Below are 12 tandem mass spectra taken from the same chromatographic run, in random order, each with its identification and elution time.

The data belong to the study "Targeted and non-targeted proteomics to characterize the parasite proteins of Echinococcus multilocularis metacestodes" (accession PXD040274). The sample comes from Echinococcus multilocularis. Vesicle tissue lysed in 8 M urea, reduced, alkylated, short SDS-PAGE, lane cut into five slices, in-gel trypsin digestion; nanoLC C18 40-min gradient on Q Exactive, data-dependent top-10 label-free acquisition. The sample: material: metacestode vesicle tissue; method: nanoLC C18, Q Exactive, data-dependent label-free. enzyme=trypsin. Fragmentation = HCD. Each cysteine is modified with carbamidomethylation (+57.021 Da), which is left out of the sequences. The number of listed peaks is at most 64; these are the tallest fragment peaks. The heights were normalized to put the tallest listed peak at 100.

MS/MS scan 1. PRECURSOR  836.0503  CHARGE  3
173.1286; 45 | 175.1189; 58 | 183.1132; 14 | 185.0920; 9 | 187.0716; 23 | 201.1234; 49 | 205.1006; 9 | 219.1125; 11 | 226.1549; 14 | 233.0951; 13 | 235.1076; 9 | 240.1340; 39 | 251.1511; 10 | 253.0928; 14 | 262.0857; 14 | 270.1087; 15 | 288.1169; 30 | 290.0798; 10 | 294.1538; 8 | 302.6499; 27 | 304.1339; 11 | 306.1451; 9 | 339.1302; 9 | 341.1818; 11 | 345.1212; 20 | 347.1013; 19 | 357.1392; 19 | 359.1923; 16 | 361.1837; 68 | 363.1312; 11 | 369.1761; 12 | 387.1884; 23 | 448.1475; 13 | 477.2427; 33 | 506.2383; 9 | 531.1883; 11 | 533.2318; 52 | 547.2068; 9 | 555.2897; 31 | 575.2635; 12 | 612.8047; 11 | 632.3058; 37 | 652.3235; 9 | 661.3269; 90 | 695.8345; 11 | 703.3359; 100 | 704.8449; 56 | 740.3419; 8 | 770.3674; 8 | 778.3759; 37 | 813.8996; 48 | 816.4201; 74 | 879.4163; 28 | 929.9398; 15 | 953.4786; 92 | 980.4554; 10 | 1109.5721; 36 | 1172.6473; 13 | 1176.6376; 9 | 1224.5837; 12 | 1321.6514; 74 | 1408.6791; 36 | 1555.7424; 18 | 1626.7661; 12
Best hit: VTGECTTMAFSPDGVHLAVGDADR - 0.99
Ions assigned:
| m/z | ion |
|---|---|
| 703.3359 | y7 |
| 953.4786 | y9 |
| 661.3269 | y13++ |
| 816.4201 | y8 |
| 1321.6514 | y13 |
| 361.1837 | y3 |
| 175.1189 | y1 |
| 704.8449 | y14++ |
| 533.2318 | y5 |
| 201.1234 | b2 |
| 813.8996 | y16++ |
| 173.1286 | a2 |
| 240.1340 | b3-H2O |
| 778.3759 | y15++ |
| 632.3058 | y6 |
| 1109.5721 | y11 |
| 1408.6791 | y14 |
| 477.2427 | y9++ |
| 555.2897 | y11++ |
| 288.1169 | int TGE |
| 879.4163 | y17++ |
| 187.0716 | int GE |
| 387.1884 | b4 |
| 345.1212 | int CTT-H2O |
| 357.1392 | int SPDG |
| 347.1013 | int GEC |
| 1555.7424 | y15 |
| 359.1923 | a4 |
| 270.1087 | int PDG |
| 929.9398 | y18++ |
| 183.1132 | b2-H2O |
| 262.0857 | int CT |
| 448.1475 | int TGEC |
| 233.0951 | int TM |
| 1224.5837 | y12 |
| 369.1761 | b4-H2O |
| 1626.7661 | y16 |
| 695.8345 | y14-H2O++ |
| 363.1312 | int CTT |
| 304.1339 | int TMA |
| 219.1125 | int AF |
| 612.8047 | y12++ |
| 251.1511 | int HL |
| 290.0798 | int EC |
| 980.4554 | y19++ |
| 652.3235 | y13-H2O++ |
| 506.2383 | int PDGVH |
| 185.0920 | int SP |
| 235.1076 | int FS |
| 306.1451 | int AFS |
| 205.1006 | int TM-CO |
| 294.1538 | int GVH |
tR = 34.6 min

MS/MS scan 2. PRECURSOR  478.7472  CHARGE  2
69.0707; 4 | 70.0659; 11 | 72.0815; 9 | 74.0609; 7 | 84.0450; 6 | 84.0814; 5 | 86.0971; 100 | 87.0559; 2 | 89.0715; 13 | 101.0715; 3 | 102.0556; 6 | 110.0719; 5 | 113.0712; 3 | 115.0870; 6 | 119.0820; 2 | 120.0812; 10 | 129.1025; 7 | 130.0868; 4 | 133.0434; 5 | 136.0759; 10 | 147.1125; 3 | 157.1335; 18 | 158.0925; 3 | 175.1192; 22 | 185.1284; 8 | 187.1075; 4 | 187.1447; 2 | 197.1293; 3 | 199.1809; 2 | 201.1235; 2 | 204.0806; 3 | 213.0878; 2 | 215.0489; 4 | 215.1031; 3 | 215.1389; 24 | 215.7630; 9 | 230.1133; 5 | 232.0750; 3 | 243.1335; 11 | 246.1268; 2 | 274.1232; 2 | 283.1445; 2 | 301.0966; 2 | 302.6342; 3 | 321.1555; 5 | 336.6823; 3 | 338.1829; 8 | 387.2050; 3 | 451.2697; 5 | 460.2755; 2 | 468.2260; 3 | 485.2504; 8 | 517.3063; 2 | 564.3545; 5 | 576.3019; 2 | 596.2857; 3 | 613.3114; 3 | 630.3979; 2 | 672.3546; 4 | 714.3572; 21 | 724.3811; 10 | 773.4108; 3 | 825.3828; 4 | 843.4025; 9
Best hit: IETQFYR - 0.99
Ions assigned:
| m/z | ion |
|---|---|
| 86.0971 | Imm-L/I |
| 215.1389 | a2 |
| 175.1192 | y1 |
| 714.3572 | y5 |
| 243.1335 | b2 |
| 120.0812 | Imm-F |
| 136.0759 | Imm-Y |
| 843.4025 | y6 |
| 338.1829 | y2 |
| 485.2504 | y3 |
| 74.0609 | Imm-T |
| 84.0450 | Imm-E-H2O |
| 102.0556 | Imm-E |
| 321.1555 | y2-NH3 |
| 230.1133 | int TQ |
| 825.3828 | y6-H2O |
| 158.0925 | y1-NH3 |
| 613.3114 | y4 |
| 596.2857 | y4-NH3 |
| 468.2260 | y3-NH3 |
| 101.0715 | Imm-Q |
tR = 22.6 min

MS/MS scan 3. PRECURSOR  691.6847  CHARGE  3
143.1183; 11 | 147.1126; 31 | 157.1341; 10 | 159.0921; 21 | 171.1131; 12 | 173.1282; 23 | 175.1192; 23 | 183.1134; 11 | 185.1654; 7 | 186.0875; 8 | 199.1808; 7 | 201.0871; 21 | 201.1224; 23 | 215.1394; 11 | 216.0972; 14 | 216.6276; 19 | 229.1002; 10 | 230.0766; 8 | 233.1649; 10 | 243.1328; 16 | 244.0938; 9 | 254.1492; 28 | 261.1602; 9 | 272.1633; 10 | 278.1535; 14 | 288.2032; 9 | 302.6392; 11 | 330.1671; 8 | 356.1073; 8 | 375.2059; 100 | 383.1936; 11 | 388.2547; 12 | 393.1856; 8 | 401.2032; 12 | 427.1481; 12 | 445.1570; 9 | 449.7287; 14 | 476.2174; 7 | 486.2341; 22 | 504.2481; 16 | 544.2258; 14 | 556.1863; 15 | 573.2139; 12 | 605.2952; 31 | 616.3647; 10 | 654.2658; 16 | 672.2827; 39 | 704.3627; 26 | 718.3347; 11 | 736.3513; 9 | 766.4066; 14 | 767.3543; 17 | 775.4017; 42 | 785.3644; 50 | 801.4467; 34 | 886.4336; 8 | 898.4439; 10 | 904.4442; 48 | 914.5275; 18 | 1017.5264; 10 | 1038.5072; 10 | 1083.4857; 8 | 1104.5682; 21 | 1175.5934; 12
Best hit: QDEAEVILASLEAVTEPMK - 0.99
Ions assigned:
| m/z | ion |
|---|---|
| 375.2059 | y3 |
| 785.3644 | b7 |
| 904.4442 | y8 |
| 775.4017 | y7 |
| 672.2827 | b6 |
| 605.2952 | y5 |
| 147.1126 | y1 |
| 704.3627 | y6 |
| 173.1282 | int SL-CO |
| 201.1224 | int SL |
| 486.2341 | y4-H2O |
| 1104.5682 | y10 |
| 201.0871 | int EA |
| 767.3543 | b7-H2O |
| 504.2481 | y4 |
| 654.2658 | b6-H2O |
| 243.1328 | int LE |
| 556.1863 | b5-NH3 |
| 216.0972 | a2 |
| 278.1535 | y2 |
| 1175.5934 | y11 |
| 427.1481 | b4-NH3 |
| 401.2032 | int ASLE |
| 171.1131 | int AV |
| 573.2139 | b5 |
| 215.1394 | int LE-CO |
| 143.1183 | int AV-CO |
| 183.1134 | int SL-H2O |
| 1017.5264 | y9 |
| 898.4439 | b8 |
| 229.1002 | int PM |
| 1038.5072 | b10-H2O |
| 445.1570 | int DEAE |
| 244.0938 | b2 |
| 886.4336 | y8-H2O |
| 356.1073 | b3-NH3 |
| 330.1671 | int SLE |
tR = 50.9 min

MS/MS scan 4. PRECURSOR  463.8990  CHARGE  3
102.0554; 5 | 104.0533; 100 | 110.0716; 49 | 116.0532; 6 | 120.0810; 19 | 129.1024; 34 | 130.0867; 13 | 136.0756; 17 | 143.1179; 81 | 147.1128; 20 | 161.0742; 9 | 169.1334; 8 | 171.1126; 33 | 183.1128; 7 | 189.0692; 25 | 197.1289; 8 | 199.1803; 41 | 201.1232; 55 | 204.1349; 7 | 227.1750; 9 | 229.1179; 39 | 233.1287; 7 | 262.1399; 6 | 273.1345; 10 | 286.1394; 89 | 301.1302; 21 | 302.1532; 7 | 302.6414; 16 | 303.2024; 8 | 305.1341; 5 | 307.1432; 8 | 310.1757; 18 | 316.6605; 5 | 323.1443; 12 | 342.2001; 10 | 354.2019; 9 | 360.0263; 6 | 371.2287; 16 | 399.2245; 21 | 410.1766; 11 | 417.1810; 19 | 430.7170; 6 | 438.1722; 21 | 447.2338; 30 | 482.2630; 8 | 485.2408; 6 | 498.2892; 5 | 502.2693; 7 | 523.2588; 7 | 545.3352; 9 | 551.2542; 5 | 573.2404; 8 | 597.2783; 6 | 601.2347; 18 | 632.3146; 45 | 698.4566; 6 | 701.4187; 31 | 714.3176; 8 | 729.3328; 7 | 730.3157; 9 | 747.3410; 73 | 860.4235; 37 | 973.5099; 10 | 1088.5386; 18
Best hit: MGIDLIDGQHYK - 0.99
Ions assigned:
| m/z | ion |
|---|---|
| 104.0533 | Imm-M |
| 286.1394 | int GID |
| 143.1179 | int GI-CO |
| 747.3410 | y6 |
| 201.1232 | int ID-CO |
| 110.0716 | Imm-H |
| 632.3146 | y5 |
| 199.1803 | int LI-CO |
| 229.1179 | int ID |
| 860.4235 | y7 |
| 129.1024 | y1-H2O |
| 171.1126 | int GI |
| 447.2338 | y3 |
| 189.0692 | b2 |
| 399.2245 | int GIDL |
| 301.1302 | int HY |
| 438.1722 | int DGQH |
| 147.1128 | y1 |
| 417.1810 | b4 |
| 310.1757 | y2 |
| 1088.5386 | y9 |
| 136.0756 | Imm-Y |
| 130.0867 | y1-NH3 |
| 323.1443 | int GQH |
| 342.2001 | int IDL |
| 973.5099 | y8 |
| 273.1345 | int HY-CO |
| 730.3157 | y6-NH3 |
| 161.0742 | a2 |
| 227.1750 | int LI |
| 302.1532 | b3 |
| 729.3328 | y6-H2O |
| 430.7170 | y7++ |
| 316.6605 | y5++ |
tR = 30.1 min

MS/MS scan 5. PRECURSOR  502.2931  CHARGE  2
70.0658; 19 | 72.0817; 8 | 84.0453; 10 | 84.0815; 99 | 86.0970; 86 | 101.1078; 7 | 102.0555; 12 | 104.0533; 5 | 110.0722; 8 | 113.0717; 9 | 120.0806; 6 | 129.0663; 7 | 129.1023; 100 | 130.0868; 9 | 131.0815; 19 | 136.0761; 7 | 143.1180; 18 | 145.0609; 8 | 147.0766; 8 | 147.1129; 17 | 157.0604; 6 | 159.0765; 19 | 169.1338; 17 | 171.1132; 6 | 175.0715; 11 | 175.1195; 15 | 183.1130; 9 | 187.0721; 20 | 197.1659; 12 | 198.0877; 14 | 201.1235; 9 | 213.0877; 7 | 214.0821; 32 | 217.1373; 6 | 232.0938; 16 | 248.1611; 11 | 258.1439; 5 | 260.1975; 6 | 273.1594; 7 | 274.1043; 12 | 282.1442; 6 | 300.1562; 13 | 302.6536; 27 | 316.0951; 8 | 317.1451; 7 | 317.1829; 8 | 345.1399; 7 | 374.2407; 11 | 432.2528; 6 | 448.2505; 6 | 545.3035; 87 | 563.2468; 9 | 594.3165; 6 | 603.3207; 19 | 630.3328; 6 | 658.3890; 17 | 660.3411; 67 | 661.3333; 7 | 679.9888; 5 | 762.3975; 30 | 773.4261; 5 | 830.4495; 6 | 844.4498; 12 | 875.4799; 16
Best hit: KLSSDVNLK - 0.99
Ions assigned:
| m/z | ion |
|---|---|
| 129.1023 | y1-H2O |
| 84.0815 | Imm-K-NH3 |
| 86.0970 | Imm-L/I |
| 762.3975 | y7 |
| 147.1129 | y1 |
| 875.4799 | y8 |
| 374.2407 | y3 |
| 130.0868 | y1-NH3 |
| 72.0817 | Imm-V |
| 101.1078 | a1 |
| 260.1975 | y2 |
Likely interfering peptide: SSGLGGGGGLSR, 2+, precursor 502.76. Ions: b2 175.0715, y1 175.1195, b3 232.0938, y7 603.3207, y8 660.3411, y9 773.4261, y10 830.4495
tR = 17.2 min

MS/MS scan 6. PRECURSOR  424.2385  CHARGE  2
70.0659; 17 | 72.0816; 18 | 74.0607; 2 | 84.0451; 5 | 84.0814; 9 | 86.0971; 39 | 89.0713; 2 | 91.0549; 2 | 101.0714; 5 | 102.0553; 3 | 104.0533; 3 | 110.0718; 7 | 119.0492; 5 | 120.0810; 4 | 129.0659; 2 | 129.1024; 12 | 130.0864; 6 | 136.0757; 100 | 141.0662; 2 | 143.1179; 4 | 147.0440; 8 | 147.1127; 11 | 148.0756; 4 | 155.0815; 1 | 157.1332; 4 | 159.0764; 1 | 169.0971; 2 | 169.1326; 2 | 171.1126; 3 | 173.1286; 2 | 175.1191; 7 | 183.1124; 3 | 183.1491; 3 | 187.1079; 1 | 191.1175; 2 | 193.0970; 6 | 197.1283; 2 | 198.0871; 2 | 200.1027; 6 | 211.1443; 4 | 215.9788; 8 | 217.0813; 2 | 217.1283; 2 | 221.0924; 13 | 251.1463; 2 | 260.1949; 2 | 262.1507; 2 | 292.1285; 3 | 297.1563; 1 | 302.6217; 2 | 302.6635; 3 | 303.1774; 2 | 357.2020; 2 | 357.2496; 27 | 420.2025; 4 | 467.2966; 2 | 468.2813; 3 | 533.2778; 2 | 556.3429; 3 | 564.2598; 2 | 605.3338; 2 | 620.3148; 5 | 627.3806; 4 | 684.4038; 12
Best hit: YGAAQPLK - 0.99
Ions assigned:
| m/z | ion |
|---|---|
| 136.0757 | Imm-Y |
| 86.0971 | Imm-L/I |
| 357.2496 | y3 |
| 70.0659 | Imm-P |
| 221.0924 | b2 |
| 129.1024 | y1-H2O |
| 684.4038 | y7 |
| 147.1127 | y1 |
| 84.0814 | Imm-K-NH3 |
| 200.1027 | int AQ |
| 193.0970 | a2 |
| 130.0864 | y1-NH3 |
| 84.0451 | Imm-Q-NH3 |
| 101.0714 | Imm-Q |
| 627.3806 | y6 |
| 211.1443 | int PL |
| 468.2813 | y4-NH3 |
| 183.1491 | int PL-CO |
| 292.1285 | b3 |
| 556.3429 | y5 |
| 129.0659 | int GA |
| 467.2966 | y4-H2O |
| 260.1949 | y2 |
| 297.1563 | int AQP |
tR = 16.7 min

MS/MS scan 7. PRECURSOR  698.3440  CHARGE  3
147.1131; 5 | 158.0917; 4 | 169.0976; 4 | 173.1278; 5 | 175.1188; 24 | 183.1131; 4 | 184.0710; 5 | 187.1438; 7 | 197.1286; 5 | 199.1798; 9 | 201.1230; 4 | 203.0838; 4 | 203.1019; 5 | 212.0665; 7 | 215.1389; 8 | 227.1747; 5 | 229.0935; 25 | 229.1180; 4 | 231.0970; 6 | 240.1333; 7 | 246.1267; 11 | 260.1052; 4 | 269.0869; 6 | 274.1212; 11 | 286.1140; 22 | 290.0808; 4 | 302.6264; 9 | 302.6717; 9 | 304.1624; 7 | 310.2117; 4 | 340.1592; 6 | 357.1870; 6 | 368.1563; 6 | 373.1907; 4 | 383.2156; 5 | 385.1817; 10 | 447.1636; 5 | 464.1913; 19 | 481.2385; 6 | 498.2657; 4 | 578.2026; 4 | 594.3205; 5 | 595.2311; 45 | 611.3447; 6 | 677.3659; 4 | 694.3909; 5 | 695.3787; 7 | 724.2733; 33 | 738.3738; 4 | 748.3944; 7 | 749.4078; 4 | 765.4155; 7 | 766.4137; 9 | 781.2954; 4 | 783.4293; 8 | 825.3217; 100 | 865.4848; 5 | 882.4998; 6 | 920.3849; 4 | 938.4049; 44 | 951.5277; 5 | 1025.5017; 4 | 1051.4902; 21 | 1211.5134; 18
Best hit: NNGVLLTAVCLITEMCER - 0.99
Ions assigned:
| m/z | ion |
|---|---|
| 825.3217 | y6 |
| 595.2311 | y4 |
| 938.4049 | y7 |
| 724.2733 | y5 |
| 229.0935 | b2 |
| 175.1188 | y1 |
| 286.1140 | b3 |
| 1051.4902 | y8 |
| 464.1913 | y3 |
| 1211.5134 | y9 |
| 246.1267 | int CL-CO |
| 274.1212 | int CL |
| 385.1817 | b4 |
| 199.1798 | int LL-CO |
| 766.4137 | b8-NH3 |
| 215.1389 | int LT |
| 783.4293 | b8 |
| 212.0665 | b2-NH3 |
| 187.1438 | int LT-CO |
| 304.1624 | y2 |
| 269.0869 | b3-NH3 |
| 231.0970 | int TE |
| 611.3447 | b6 |
| 882.4998 | b9 |
| 481.2385 | b5-NH3 |
| 357.1870 | a4 |
| 368.1563 | b4-NH3 |
| 447.1636 | y3-NH3 |
| 227.1747 | int LL |
| 197.1286 | int LT-H2O |
| 203.1019 | int TE-CO |
| 594.3205 | b6-NH3 |
| 694.3909 | b7-H2O |
| 498.2657 | b5 |
| 373.1907 | int VCL |
| 158.0917 | y1-NH3 |
| 1025.5017 | b10-NH3 |
| 260.1052 | int VC |
| 578.2026 | y4-NH3 |
| 290.0808 | int CE |
tR = 51.0 min

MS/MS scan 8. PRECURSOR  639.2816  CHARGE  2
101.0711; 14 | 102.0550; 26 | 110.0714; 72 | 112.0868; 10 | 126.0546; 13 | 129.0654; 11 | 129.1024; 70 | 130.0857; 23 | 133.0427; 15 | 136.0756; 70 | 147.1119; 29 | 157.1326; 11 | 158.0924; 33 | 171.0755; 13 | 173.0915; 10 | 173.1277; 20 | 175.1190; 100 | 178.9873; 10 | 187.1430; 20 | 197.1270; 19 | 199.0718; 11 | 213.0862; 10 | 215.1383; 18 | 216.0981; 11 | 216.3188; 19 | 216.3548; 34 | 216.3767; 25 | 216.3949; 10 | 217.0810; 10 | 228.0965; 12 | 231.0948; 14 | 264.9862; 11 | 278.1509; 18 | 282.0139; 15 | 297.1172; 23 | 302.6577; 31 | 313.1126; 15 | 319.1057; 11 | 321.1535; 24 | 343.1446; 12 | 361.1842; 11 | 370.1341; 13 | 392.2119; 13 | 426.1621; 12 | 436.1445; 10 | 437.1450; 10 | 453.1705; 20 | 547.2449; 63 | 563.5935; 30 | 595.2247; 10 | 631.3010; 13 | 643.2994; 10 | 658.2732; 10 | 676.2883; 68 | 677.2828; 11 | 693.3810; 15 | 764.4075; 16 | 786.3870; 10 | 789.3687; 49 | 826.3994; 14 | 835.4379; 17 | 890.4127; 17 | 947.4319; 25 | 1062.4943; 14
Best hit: ESNGTLEGEADR - 0.99
Ions assigned:
| m/z | ion |
|---|---|
| 175.1190 | y1 |
| 676.2883 | y6 |
| 547.2449 | y5 |
| 789.3687 | y7 |
| 158.0924 | y1-NH3 |
| 102.0550 | a1 |
| 947.4319 | y9 |
| 890.4127 | y8 |
| 313.1126 | b3-H2O |
| 370.1341 | b4-H2O |
| 199.0718 | b2-H2O |
| 361.1842 | y3 |
| 112.0868 | Imm-R-NH3 |
| 658.2732 | y6-H2O |
| 217.0810 | b2 |
tR = 16.4 min

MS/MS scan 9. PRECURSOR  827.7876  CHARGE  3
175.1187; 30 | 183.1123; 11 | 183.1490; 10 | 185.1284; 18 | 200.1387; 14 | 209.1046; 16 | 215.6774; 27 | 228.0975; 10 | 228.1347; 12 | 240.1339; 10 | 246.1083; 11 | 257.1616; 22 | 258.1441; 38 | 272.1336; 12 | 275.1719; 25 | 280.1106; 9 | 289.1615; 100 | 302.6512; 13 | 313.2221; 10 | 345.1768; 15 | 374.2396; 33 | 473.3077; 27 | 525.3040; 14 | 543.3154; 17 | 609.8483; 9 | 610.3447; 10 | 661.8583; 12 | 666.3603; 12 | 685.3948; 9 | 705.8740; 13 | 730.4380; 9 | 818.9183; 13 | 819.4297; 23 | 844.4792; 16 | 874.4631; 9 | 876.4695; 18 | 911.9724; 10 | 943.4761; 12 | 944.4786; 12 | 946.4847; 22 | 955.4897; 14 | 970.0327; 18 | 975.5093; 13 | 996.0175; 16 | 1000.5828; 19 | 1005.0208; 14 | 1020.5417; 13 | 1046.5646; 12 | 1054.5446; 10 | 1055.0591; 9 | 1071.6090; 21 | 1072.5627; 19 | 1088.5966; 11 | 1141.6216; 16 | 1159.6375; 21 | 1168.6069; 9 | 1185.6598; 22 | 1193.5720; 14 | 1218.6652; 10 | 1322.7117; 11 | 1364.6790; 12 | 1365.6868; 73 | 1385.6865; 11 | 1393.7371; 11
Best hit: KALETPAYTIAHNAGVNASVVVQK - 0.99
Ions assigned:
| m/z | ion |
|---|---|
| 258.1441 | y2-NH3 |
| 374.2396 | y3 |
| 473.3077 | y4 |
| 275.1719 | y2 |
| 819.4297 | b16++ |
| 1185.6598 | y12 |
| 946.4847 | b19-H2O++ |
| 257.1616 | y2-H2O |
| 1159.6375 | b11 |
| 1071.6090 | y11 |
| 1000.5828 | y10 |
| 970.0327 | y19++ |
| 876.4695 | b17++ |
| 185.1284 | int AL |
| 543.3154 | b5 |
| 844.4792 | y8 |
| 1141.6216 | y22++ |
| 996.0175 | b20-H2O++ |
| 209.1046 | int AH |
| 525.3040 | b5-H2O |
| 200.1387 | b2 |
| 1005.0208 | b20++ |
| 955.4897 | b19++ |
| 1020.5417 | y20++ |
| 705.8740 | b13++ |
| 975.5093 | b9 |
| 228.1347 | int VQ |
| 661.8583 | y13++ |
| 1393.7371 | y14 |
| 1322.7117 | y13 |
| 1088.5966 | b10 |
| 183.1123 | b2-NH3 |
| 313.2221 | b3 |
| 1054.5446 | b21++ |
| 911.9724 | b18++ |
| 1168.6069 | y23-NH3++ |
| 730.4380 | y7 |
| 874.4631 | b8 |
tR = 30.5 min

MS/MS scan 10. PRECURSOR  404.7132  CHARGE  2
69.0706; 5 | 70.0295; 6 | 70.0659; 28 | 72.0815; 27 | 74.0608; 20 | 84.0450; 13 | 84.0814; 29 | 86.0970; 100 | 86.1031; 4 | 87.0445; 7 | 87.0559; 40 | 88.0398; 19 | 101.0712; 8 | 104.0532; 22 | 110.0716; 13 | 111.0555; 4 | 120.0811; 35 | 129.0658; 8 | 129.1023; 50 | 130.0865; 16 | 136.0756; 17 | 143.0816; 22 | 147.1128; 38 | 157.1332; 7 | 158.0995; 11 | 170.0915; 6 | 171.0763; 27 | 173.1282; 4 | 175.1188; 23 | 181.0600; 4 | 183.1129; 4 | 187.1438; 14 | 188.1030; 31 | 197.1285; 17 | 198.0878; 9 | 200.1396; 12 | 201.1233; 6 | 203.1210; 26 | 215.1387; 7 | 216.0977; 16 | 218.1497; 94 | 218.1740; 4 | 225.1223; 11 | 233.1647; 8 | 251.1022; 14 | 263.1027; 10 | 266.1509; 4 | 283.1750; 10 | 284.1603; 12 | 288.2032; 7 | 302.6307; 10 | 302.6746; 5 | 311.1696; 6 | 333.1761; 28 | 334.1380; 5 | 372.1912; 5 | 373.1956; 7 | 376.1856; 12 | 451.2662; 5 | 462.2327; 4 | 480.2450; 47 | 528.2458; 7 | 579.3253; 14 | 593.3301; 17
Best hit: NTLFDAK - 0.99
Ions assigned:
| m/z | ion |
|---|---|
| 86.0970 | Imm-L/I |
| 218.1497 | y2 |
| 129.1023 | y1-H2O |
| 480.2450 | y4 |
| 87.0559 | a1 |
| 147.1128 | y1 |
| 120.0811 | Imm-F |
| 188.1030 | a2 |
| 84.0814 | Imm-K-NH3 |
| 333.1761 | y3 |
| 74.0608 | Imm-T |
| 88.0398 | Imm-D |
| 197.1285 | int TL-H2O |
| 593.3301 | y5 |
| 216.0977 | b2 |
| 130.0865 | y1-NH3 |
| 187.1438 | int TL-CO |
| 200.1396 | y2-H2O |
| 376.1856 | int LFD |
| 263.1027 | int FD |
| 198.0878 | b2-H2O |
| 215.1387 | int TL |
| 201.1233 | y2-NH3 |
| 311.1696 | b3-H2O |
| 334.1380 | int FDA |
| 462.2327 | y4-H2O |
tR = 21.5 min

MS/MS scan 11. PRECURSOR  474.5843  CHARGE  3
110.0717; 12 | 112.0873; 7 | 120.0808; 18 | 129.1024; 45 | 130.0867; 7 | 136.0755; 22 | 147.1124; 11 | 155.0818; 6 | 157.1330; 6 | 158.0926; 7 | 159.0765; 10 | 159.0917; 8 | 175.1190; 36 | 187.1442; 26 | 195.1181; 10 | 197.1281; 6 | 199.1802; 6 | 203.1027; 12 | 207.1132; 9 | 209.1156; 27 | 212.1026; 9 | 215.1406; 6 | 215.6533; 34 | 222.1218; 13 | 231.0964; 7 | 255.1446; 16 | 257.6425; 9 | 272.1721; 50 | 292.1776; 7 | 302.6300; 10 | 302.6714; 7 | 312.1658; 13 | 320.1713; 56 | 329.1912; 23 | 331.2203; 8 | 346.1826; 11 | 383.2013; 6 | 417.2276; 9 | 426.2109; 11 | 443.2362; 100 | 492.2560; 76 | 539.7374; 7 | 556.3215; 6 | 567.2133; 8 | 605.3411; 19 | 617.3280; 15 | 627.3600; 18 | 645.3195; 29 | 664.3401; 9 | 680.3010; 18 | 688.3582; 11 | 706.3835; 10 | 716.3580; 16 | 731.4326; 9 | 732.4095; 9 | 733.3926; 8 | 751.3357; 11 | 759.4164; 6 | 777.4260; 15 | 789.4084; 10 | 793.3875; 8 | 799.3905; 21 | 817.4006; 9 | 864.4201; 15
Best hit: RYPPMATIYGPR - 0.99
Ions assigned:
| m/z | ion |
|---|---|
| 492.2560 | y4 |
| 320.1713 | b2 |
| 272.1721 | y2 |
| 175.1190 | y1 |
| 645.3195 | b5 |
| 209.1156 | b3++ |
| 187.1442 | int TI-CO |
| 329.1912 | y3 |
| 136.0755 | Imm-Y |
| 799.3905 | b7-H2O |
| 605.3411 | y5 |
| 716.3580 | b6 |
| 255.1446 | y2-NH3 |
| 777.4260 | y7 |
| 312.1658 | y3-NH3 |
| 688.3582 | a6 |
| 789.4084 | a7 |
| 706.3835 | y6 |
| 817.4006 | b7 |
| 417.2276 | b3 |
| 257.6425 | b4++ |
| 158.0926 | y1-NH3 |
| 292.1776 | a2 |
| 112.0873 | Imm-R-NH3 |
| 215.1406 | int TI |
| 759.4164 | y7-H2O |
| 197.1281 | int TI-H2O |
| 155.0818 | int GP |
Likely interfering peptide: GNHEELLAIPNGR, 3+, precursor 473.92. Ions: y3 346.1826, y4 443.2362, y5 556.3215, b5 567.2133, y6 627.3600, b6 680.3010, b7 793.3875, b8 864.4201
tR = 26.4 min

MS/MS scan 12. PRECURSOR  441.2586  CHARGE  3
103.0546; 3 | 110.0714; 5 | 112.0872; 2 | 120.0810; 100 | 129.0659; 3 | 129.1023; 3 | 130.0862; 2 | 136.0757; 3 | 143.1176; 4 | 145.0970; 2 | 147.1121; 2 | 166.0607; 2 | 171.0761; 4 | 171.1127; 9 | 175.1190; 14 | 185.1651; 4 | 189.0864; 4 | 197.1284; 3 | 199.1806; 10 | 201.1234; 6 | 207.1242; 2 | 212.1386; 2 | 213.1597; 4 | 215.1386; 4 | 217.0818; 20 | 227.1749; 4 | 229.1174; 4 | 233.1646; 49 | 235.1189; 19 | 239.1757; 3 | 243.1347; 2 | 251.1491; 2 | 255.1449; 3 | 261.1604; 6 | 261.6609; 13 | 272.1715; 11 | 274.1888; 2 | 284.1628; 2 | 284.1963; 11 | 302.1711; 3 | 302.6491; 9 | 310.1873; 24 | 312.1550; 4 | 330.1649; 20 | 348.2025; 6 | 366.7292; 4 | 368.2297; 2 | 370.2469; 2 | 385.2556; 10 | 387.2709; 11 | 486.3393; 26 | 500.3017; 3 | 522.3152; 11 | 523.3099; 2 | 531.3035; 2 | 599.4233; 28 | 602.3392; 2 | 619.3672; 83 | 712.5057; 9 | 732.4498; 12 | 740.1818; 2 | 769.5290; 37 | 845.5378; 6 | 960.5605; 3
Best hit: FITDILPHLPR - 0.99
Ions assigned:
| m/z | ion |
|---|---|
| 120.0810 | Imm-F |
| 619.3672 | y5 |
| 233.1646 | a2 |
| 310.1873 | y5++ |
| 330.1649 | int ITD |
| 217.0818 | int TD |
| 235.1189 | int PH |
| 175.1190 | y1 |
| 261.6609 | y4++ |
| 732.4498 | y6 |
| 272.1715 | y2 |
| 522.3152 | y4 |
| 199.1806 | int IL-CO |
| 385.2556 | y3 |
| 261.1604 | b2 |
| 348.2025 | int LPH |
| 201.1234 | int DI-CO |
| 845.5378 | y7 |
| 110.0714 | Imm-H |
| 227.1749 | int IL |
| 189.0864 | int TD-CO |
| 229.1174 | int DI |
| 366.7292 | y6++ |
| 215.1386 | int IT |
| 312.1550 | int ITD-H2O |
| 255.1449 | y2-NH3 |
| 960.5605 | y8 |
| 197.1284 | int IT-H2O |
| 368.2297 | y3-NH3 |
| 207.1242 | int PH-CO |
| 251.1491 | int HL |
| 112.0872 | Imm-R-NH3 |
| 531.3035 | y9++ |
| 602.3392 | y5-NH3 |
Likely interfering peptide: IGLLVLVR, 2+, precursor 441.81. Ions: b2 171.1127, y2 274.1888, b3 284.1963, y3 387.2709, y4 486.3393, y5 599.4233, y6 712.5057, y7 769.5290
tR = 39.4 min